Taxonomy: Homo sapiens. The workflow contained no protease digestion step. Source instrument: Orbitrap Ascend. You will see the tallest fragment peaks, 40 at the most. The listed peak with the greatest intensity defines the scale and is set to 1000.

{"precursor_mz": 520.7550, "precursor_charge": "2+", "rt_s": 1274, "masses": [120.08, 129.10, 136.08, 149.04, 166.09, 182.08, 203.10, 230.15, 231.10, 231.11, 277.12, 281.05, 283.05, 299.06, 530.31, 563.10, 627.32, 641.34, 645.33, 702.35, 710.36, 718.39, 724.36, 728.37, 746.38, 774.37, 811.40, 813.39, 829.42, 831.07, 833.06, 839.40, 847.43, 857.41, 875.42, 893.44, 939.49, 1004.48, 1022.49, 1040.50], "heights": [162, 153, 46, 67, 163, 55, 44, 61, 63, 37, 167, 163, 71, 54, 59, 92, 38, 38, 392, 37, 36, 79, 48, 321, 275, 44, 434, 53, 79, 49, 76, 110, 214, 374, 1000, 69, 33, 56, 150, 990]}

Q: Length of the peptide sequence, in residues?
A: It contains 9 residues.

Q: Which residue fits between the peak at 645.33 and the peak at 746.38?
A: Peak-to-peak difference 101.05; matches threonine (T), residue mass 101.05.

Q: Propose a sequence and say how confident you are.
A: RKSSADTEF, probability 99%

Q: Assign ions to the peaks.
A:
y1 166.09
b5 530.31
b6 645.33
b7 746.38
b8 875.42
y2-H2O 277.12
b6-H2O 627.32
b7-H2O 728.37
b8-H2O 857.41
a7 718.39
a8 847.43
precursor 1040.50
int. TE-CO 203.10
int. TE 231.10
F immonium 120.08

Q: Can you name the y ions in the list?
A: y1.

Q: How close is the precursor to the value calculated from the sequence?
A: Calculation gives m/z 520.7540, hence an error of +1.9 ppm.

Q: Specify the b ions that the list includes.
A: b5, b6, b7 and b8.